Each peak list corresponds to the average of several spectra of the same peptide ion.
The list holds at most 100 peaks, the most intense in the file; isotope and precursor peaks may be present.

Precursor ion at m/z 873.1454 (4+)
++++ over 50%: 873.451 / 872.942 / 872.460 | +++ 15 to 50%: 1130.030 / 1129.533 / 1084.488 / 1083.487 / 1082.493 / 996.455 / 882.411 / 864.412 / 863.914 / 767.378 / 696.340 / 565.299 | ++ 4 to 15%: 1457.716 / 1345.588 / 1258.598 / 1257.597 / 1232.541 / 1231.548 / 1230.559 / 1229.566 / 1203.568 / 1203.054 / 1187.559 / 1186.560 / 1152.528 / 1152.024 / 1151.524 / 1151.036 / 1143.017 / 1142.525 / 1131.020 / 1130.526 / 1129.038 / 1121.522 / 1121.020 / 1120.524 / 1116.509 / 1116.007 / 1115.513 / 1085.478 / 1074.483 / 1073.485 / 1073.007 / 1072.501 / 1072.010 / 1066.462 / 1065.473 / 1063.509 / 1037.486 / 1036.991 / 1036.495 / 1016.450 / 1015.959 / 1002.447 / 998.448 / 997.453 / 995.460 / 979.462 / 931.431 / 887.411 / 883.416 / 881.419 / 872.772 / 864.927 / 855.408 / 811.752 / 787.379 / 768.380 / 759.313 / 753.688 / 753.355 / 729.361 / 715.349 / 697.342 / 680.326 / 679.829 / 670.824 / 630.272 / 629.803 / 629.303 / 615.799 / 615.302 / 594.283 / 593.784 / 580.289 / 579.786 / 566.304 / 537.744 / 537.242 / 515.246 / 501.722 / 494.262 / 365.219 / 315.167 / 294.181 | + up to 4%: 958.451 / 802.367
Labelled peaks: [(294.18, "y2"), (315.17, "int(KDA)"), (365.22, "y3"), (494.26, "y4"), (565.30, "y5"), (566.30, "y5 13C"), (696.34, "y6"), (697.34, "y6 13C"), (767.38, "y7"), (768.38, "y7 13C"), (881.42, "y8"), (882.41, "y8 13C"), (883.42, "y8 13C2"), (995.46, "y9"), (1065.47, "y10-NH3"), (1066.46, "y10-NH3 13C"), (1082.49, "y10"), (1229.57, "y11"), (1230.56, "y11 13C"), (1231.55, "y11 13C2"), (1232.54, "y11 13C3")]
Likeliest peptide: DEADEKDAIAT[+203.0794]VNKQEDANFSNNAMAEAFK, about even or DEADEKDAIATVN[+203.0794]KQEDANFSNNAMAEAFK, less likely or DEADEKDAIATVNKQEDAN[+203.0794]FSNNAMAEAFK, less likely
Too few site-determining ions to place the modification firmly.
Source protein: Small ribosomal subunit protein bS1 (rpsA, P0AG67) | Position in protein: 523-552

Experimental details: Sample species: Escherichia coli. MS/MS fragmentation: HCD.